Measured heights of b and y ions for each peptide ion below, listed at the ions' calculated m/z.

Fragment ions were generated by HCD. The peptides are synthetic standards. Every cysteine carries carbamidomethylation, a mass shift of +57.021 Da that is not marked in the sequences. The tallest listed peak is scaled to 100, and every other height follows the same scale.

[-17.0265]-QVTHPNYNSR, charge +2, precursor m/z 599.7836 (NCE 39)
175.119 8 y1
262.151 3 y2
312.155 3 b3
375.680 4 y6^2
376.194 4 y3
444.210 3 y7^2
449.214 13 b4
539.257 8 y4
653.300 11 y5
660.310 2 b6
750.353 100 y6
887.412 4 y7
988.460 1 y8

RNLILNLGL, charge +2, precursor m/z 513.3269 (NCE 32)
132.102 37 y1
189.123 37 y2
302.207 5 y3
362.727 5 b6^2
384.235 6 b3
497.319 37 b4
610.404 31 b5
724.446 100 b6
837.531 31 b7
894.552 34 b8

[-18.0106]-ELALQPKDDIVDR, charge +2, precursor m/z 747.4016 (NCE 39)
175.119 68 y1
225.123 6 b2
290.146 8 y2
296.160 22 b3
389.214 10 y3
409.245 9 b4
430.727 5 y7^2
479.254 10 y8^2
502.298 50 y4
617.325 46 y5
732.352 38 y6
860.447 17 y7
957.500 100 y8
992.505 2 b9
1085.559 5 y9
1198.643 2 y10